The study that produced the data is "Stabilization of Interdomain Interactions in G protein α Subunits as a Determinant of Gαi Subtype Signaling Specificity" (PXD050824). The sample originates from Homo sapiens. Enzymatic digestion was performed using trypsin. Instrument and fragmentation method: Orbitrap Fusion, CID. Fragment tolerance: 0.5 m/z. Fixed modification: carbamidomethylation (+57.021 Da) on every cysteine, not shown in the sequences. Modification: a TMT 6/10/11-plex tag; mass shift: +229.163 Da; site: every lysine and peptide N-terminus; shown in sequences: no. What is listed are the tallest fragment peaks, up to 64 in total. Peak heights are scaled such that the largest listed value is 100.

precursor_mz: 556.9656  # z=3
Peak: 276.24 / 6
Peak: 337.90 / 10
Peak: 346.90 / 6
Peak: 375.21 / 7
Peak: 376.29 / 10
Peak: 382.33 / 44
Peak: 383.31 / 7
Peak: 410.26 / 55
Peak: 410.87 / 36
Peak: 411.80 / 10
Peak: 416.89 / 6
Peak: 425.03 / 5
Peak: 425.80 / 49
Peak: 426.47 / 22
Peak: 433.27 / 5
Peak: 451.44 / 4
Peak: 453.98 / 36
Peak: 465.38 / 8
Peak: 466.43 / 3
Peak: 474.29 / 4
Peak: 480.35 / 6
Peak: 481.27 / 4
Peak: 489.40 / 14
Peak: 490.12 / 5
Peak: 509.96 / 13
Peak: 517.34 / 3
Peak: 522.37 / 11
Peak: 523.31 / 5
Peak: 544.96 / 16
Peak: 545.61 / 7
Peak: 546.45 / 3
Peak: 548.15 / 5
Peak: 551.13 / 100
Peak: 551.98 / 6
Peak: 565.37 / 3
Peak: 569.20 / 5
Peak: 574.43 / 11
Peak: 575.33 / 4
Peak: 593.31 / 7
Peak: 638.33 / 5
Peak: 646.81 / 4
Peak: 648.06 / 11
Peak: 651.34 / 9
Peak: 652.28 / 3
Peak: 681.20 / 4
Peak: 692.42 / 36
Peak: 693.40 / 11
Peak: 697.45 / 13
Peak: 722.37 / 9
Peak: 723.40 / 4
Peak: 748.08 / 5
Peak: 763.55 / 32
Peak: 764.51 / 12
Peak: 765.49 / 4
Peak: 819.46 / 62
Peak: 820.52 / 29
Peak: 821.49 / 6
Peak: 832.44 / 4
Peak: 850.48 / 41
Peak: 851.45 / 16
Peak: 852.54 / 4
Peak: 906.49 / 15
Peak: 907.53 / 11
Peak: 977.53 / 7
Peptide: DFTVASPAEFVTR [0.99]
Mods: only the fixed ones; Calculated mass: 1667.8722 Da; Mass error: +1.7 ppm; Intensity explained: 74%; Bond coverage: 10 of 12; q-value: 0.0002; Measured neutral mass: 1667.875 Da; Order taken from the database: D1-T3
Annotation: y2 276.24, y3 375.21, b5 2+ 382.33, y7 2+ 410.26, b6 2+ 425.80, y8 2+ 453.98, b7-H2O 2+ 465.38, y9 2+ 489.40, b8 2+ 509.96, y4 522.37, prec-H2O 3+ 551.13, b9 2+ 574.43, b3 593.31, b10 2+ 648.06, y5 651.34, y5 M+1 652.28, b4 692.42, b4 M+1 693.40, b11 2+ 697.45, y6 722.37, y6 M+1 723.40, b12 2+ 748.08, b5 763.55, b5 M+1 764.51, y7 819.46, y7 M+1 820.52, b6-H2O 832.44, b6 850.48, b6 M+1 851.45, y8 906.49, y9 977.53